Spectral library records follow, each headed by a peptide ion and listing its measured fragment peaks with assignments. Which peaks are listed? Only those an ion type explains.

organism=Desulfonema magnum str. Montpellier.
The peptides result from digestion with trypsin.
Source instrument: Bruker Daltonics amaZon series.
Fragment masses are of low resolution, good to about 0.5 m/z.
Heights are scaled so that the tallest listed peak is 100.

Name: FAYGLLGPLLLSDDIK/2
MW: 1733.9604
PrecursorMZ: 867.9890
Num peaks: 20
439.20 4 b4
524.36 10 a5
552.30 16 b5
577.39 8 y5
637.39 10 a6
647.36 5 b6-H2O
665.35 55 b6
690.31 16 y6
694.41 4 a7
704.45 11 b7-H2O
722.44 30 b7
758.88 11 y14++
916.61 5 y8
932.50 16 b9
1013.68 71 y9
1045.75 12 b10
1070.70 100 y10
1158.76 15 b11
1183.75 13 y11
1184.77 11 y11 isotope
How sure: very high

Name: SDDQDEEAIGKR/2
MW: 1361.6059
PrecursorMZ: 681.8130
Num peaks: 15
360.21 11 y3
473.43 6 y4
523.20 35 y9++
526.21 6 y5-H2O
544.34 29 y5
561.18 32 b5
580.69 100 y10++
672.46 64 p-H2O++
802.46 46 y7
873.21 7 b8-NH3
874.41 5 b8-NH3 isotope
890.33 7 b8
899.41 6 y8-H2O
917.41 11 y8
1003.36 9 b9
How sure: very high

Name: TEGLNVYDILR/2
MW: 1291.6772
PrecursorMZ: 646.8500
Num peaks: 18
230.92 13 b2
287.98 17 b3 or y2
373.18 15 a4
401.30 36 y3 or b4
437.92 9 y7-H2O++
515.06 9 b5
516.42 20 y4
587.41 7 y10-H2O++
597.22 35 b6-NH3
614.37 35 b6
637.62 50 p-H2O++
679.34 100 y5
759.42 16 b7-H2O
777.51 29 b7
892.34 38 y7 or b8
1062.80 21 y9
1063.67 10 y9 isotope
1118.80 7 b10
How sure: very high